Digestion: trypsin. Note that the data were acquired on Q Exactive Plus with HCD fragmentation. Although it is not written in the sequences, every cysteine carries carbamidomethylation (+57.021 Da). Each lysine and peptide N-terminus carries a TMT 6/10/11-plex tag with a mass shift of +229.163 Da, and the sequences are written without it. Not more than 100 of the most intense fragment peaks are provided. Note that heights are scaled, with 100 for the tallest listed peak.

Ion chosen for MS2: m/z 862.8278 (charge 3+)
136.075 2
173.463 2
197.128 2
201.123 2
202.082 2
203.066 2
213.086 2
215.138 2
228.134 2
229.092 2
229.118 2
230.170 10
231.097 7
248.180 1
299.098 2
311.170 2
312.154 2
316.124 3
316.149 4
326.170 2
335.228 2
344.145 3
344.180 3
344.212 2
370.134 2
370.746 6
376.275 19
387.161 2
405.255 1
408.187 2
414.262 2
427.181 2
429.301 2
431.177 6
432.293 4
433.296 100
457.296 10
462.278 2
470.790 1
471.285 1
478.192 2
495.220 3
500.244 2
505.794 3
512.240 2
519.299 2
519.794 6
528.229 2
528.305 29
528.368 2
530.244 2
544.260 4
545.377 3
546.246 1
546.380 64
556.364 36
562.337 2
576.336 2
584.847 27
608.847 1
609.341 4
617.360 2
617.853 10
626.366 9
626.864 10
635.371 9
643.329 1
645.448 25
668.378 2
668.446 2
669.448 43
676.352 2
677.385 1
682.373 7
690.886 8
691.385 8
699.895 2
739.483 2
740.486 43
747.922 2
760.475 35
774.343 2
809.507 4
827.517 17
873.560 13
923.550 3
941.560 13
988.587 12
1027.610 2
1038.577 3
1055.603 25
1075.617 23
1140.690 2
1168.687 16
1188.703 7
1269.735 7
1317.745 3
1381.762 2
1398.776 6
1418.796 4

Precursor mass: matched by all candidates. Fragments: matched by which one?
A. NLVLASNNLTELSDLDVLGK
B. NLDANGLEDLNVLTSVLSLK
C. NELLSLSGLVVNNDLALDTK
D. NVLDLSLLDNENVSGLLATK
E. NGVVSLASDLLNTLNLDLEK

Answer: A
Totals of matched b and y ions: 22 for A, 3 for B, 2 for C, 3 for D and 2 for E.

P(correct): 99%
Explained peaks: 197.13: internal LT-H2O | 201.12: internal LS | 202.08: internal SN | 203.07: internal SD | 213.09: internal TE-H2O | 215.14: internal LT | 228.13: internal NL | 229.09: internal NN | 229.12: internal DL | 230.17: tag ion | 231.10: internal TE | 316.12: internal SNN | 316.15: internal LSD | 326.17: internal LTE-H2O | 344.15: internal DLD | 344.18: internal LTE | 344.21: b1 | 376.28: y1 | 387.16: internal ASNN | 429.30: a2 | 431.18: internal SDLD | 433.30: y2 | 457.30: b2 | 528.37: a3 | 546.38: y3 | 556.36: b3 | 645.45: y4 | 669.45: b4 | 740.49: b5 | 760.48: y5 | 809.51: b6-H2O | 827.52: b6 | 873.56: y6 | 923.55: b7-H2O | 941.56: b7 | 988.59: y7 | 1027.61: a8 | 1038.58: b8-NH3 | 1055.60: b8 | 1075.62: y8 | 1140.69: a9 | 1168.69: b9 | 1188.70: y9 | 1269.74: b10 | 1317.75: y10 | 1381.76: b11-NH3 | 1398.78: b11 | 1418.80: y11